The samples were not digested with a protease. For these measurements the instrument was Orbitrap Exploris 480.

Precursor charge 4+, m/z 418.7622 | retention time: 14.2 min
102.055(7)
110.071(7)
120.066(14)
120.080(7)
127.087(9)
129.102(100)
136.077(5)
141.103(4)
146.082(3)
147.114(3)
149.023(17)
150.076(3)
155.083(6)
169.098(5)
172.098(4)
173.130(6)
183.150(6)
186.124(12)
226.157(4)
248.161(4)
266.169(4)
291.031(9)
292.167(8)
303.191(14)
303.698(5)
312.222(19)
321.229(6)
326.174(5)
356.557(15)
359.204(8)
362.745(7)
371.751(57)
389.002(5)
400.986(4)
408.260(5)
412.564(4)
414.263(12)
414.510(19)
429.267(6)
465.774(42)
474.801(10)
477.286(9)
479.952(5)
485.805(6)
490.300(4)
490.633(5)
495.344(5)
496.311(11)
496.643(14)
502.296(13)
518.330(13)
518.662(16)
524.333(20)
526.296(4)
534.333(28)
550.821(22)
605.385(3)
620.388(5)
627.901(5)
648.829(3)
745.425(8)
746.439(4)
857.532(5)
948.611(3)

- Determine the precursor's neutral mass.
  M = (m/z − 1.00728) × 4 = 1671.020 Da.

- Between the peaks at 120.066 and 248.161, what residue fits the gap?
  Here the gap is 128.095, a match for lysine (K) with its residue mass of 128.095.

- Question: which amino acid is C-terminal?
  Threonine, written T.

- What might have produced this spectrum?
  1. GKKYKPLDLRPKKT (99%)

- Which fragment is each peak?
  102.055 y1-H2O; 120.066 y1; 136.077 immonium Y; 169.098 b2-NH3; 186.124 b2; 226.157 int. KP; 248.161 y2; 292.167 int. KY; 303.191 b5 2+; 326.174 int. PLD; 356.557 y9 3+; 362.745 y6-H2O 2+; 371.751 y6 2+; 408.260 b7 2+; 414.263 prec-H2O 4+; 414.510 prec-NH3 4+; 429.267 y7 2+; 465.774 b8 2+; 477.286 b4; 485.805 y8 2+; 495.344 int. LRPK; 496.311 y12 3+; 496.643 y12 3+ 13C; 518.330 b13 3+; 518.662 b13 3+ 13C; 534.333 y9 2+; 605.385 b5; 857.532 y7

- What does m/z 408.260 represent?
  m/z 408.260 is b7 2+: the first 7 residues (GKKYKPL), charge 2+.